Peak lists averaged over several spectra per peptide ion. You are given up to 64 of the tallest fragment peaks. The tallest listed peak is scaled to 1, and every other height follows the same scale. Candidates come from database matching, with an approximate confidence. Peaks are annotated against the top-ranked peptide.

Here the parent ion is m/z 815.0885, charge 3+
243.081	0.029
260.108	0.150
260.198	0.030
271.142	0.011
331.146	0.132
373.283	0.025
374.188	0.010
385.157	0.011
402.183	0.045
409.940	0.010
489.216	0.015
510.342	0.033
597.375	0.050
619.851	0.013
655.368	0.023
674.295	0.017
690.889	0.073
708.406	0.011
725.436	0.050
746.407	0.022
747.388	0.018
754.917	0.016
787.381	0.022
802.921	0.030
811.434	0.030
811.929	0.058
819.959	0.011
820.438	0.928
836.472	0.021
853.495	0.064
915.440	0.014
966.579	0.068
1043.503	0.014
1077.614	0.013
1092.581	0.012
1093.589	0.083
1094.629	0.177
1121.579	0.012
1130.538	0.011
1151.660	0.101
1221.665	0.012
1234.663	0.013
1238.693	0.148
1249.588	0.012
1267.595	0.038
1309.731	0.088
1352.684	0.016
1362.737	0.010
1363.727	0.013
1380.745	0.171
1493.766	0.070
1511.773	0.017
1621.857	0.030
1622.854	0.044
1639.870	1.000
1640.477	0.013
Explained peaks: 260.198 = y2 +LK, 373.283 = y3 +L, 510.342 = y4 +H, 597.375 = y5 +S, 725.436 = y6 +Q, 853.495 = y7 +Q, 966.579 = y8 +L, 1094.629 = y9 +Q, 1151.660 = y10 +G, 1238.693 = y11 +S, 619.851 = y11++, 1309.731 = y12 +A, 655.368 = y12++, 690.889 = y13++ +A, 754.917 = y14++ +Q, 1093.589 = y19++, 708.406 = y6-NH3, 836.472 = y7-NH3, 1077.614 = y9-NH3, 1221.665 = y11-NH3, 746.407 = y14-NH3++, 787.381 = b14-NH3++, 915.440 = b16-NH3++, 271.142 = internal QAA
Match: EQFNLRM[Oxidation]QAASGQLQQSHLLK [99%]
Formula: C104H171N33O33S
Intensity explained: 28%
Cleavages seen: 14 of 20
Protein match: Large ribosomal subunit protein uL29 (rpmC, P0A7M6)
Location: 24-44
Residues the ladder does not order: E1-Q2, F3-M7, L20-K21

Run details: Material from Escherichia coli was analysed. Method used for fragmentation: HCD.